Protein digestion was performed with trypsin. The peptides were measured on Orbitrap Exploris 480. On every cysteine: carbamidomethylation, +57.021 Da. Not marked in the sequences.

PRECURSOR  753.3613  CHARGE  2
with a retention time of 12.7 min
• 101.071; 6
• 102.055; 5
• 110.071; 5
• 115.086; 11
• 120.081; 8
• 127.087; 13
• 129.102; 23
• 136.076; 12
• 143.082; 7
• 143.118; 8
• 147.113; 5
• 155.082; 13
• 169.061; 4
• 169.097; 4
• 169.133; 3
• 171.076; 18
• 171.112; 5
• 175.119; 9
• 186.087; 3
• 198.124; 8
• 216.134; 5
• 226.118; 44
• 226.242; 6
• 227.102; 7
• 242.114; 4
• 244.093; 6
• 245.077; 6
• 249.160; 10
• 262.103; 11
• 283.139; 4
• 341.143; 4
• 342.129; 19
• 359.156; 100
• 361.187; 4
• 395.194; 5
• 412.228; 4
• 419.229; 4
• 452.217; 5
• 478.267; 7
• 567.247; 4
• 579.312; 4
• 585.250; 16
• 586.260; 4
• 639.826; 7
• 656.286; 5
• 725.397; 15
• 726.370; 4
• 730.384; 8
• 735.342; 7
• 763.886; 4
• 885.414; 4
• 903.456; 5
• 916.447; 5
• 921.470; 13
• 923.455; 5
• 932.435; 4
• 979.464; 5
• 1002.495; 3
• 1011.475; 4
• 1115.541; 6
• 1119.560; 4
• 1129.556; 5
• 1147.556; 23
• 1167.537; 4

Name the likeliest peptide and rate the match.
* SKYVTSSPAPEPQD (99%)

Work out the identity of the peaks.
- y_2, 262.103
- y_3, 359.156
- y_5, 585.250
- y_6, 656.286
- b_2, 216.134
- b_4, 478.267
- b_5, 579.312
- b_9, 921.470
- b_11, 1147.556
- y_2-H2O, 244.093
- y_2-NH3, 245.077
- y_3-H2O, 341.143
- y_3-NH3, 342.129
- y_5-H2O, 567.247
- b_2-H2O, 198.124
- b_3-H2O, 361.187
- b_9-H2O, 903.456
- b_11-H2O, 1129.556
- a_11, 1119.560
- PA internal, 169.097
- PQ internal, 226.118
- PE internal, 227.102
- PAPE internal, 395.194
- PEPQ internal, 452.217
- Imm-Q, 101.071
- Imm-E, 102.055
- Imm-Y, 136.076

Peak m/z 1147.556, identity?
m/z 1147.556 is due to b_11, that is, the first 11 residues (SKYVTSSPAPE), charge 1+.

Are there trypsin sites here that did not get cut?
No cut occurred after K2, so the count is 1.

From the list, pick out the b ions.
b2, b4, b5, b9 and b11.